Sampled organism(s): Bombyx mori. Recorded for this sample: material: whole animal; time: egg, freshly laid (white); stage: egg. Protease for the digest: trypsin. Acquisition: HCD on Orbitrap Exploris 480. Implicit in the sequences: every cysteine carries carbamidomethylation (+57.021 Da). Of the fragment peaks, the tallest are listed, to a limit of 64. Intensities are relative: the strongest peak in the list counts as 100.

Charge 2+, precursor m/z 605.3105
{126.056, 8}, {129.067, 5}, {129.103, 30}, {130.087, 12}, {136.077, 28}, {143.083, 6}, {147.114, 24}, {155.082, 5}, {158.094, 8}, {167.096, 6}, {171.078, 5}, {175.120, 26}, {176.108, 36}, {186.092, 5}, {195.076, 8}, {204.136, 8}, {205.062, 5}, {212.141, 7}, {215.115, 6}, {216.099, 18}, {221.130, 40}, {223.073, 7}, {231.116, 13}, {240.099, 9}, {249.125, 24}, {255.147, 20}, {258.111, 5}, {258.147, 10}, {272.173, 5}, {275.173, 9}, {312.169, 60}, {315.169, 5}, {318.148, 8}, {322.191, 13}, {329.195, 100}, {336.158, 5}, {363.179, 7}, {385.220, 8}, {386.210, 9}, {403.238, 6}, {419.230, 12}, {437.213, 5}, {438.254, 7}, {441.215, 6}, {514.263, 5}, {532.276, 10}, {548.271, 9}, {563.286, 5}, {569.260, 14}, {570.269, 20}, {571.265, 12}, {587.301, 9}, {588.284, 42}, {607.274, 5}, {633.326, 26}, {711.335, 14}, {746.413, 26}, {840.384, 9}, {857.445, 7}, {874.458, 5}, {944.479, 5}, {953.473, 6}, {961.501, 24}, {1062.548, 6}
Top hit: FTSQLTEQQK - 0.99
Modifications: none | Elemental formula: C52H84N14O19 | Calculated mass: 1208.6037 Da | Mass error: +2.3 ppm | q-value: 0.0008 | Stretches of unproven order: E7-Q8
Peak identities:
129.103,y1-H2O
130.087,y1-NH3
147.114,y1
221.130,a2
231.116,b2-H2O
249.125,b2
258.147,y2-NH3
275.173,y2
318.148,b3-H2O
336.158,b3
385.220,y3-H2O
386.210,y3-NH3
514.263,y4-H2O
532.276,y4
633.326,y5
746.413,y6
857.445,y7-NH3
944.479,y8-NH3
961.501,y8
1062.548,y9